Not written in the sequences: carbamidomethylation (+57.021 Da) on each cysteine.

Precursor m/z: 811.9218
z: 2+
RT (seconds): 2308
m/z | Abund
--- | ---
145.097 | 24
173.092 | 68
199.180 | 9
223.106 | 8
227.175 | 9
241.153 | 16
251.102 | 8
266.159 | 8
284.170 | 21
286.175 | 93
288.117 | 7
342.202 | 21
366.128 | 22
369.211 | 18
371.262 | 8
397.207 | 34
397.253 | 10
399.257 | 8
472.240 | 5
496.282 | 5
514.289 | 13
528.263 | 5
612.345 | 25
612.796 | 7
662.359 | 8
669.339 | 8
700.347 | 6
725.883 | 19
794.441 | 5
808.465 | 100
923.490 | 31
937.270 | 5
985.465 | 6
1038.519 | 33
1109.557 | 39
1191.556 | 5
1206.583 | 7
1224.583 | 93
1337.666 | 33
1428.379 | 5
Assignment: TALLDADDPVSQLHK
ID confidence: 99%
Calculated mass: 1621.8312 Da
Species: Homo sapiens
Observed mass: 1621.829 Da
Peak identities: a_2 at 145.10, b_2 at 173.09, int(LL-CO) at 199.18, int(LL) at 227.18, y_2-H2O at 266.16, y_2 at 284.17, b_3 at 286.18, int(LLD) at 342.20, a_4 at 371.26, y_3 at 397.25, b_4 at 399.26, b_5 at 514.29, y_5 at 612.35, y_11²⁺ at 612.80, int(PVSQLH) at 662.36, y_12²⁺ at 669.34, b_7 at 700.35, y_13²⁺ at 725.88, y_7 at 808.47, y_8 at 923.49, y_9 at 1038.52, y_10 at 1109.56, y_11-H2O at 1206.58, y_11 at 1224.58, y_12 at 1337.67

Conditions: Sampled organism(s): Homo sapiens. The method of fragmentation was HCD.